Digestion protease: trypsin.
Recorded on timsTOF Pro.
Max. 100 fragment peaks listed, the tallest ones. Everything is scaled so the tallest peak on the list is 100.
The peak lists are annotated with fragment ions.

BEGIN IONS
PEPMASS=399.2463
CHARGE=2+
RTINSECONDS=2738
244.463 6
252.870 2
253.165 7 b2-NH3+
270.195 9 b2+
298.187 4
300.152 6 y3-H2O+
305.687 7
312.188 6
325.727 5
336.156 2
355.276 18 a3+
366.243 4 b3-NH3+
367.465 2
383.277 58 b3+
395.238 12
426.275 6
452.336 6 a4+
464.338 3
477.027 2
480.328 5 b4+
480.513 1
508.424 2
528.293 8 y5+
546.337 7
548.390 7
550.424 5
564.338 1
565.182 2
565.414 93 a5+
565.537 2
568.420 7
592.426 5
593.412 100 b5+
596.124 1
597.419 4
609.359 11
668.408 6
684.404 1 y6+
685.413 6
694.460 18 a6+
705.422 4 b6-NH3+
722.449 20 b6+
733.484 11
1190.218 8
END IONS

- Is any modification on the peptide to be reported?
  The answer is no.

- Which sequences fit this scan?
  IRIPLEG - very high, 99%